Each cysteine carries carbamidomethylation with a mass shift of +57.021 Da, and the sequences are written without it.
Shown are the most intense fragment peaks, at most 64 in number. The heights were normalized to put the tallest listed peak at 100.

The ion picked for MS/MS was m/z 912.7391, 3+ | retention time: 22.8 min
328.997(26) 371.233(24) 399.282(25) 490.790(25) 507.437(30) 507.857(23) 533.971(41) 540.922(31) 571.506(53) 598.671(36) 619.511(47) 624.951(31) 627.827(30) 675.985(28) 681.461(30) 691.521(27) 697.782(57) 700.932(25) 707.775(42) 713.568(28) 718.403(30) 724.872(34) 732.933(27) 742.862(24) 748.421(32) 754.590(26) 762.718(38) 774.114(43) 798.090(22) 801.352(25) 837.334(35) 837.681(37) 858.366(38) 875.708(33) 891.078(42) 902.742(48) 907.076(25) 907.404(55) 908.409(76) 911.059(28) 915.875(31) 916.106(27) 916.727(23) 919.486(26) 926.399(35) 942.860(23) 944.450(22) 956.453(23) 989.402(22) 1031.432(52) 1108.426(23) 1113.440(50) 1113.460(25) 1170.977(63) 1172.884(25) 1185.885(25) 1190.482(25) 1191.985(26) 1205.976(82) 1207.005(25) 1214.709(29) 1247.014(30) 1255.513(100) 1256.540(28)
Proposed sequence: LIVADYSSGSSYVYGDNSGTWESIK, carrying a calcium ion in place of two protons (+37.947 Da) at an undetermined site - weak, 40%
Ion assignments: y12^2 at 697.782, y6 at 801.352, y7 at 858.366, parent-NH3^3 at 907.076, parent-NH3^3 iso1 at 907.404, y16^2 at 915.875, y19^2 at 1031.432, y22^2 at 1205.976, y23-NH3^2 at 1247.014, y23^2 at 1255.513

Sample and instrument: Species in the dataset: Pichia kudriavzevii and Pichia kluyveri. Recorded for this sample: material: cells from culture; treatment: mono-culture. Proteolytic enzyme: trypsin. These spectra were measured on timsTOF Pro.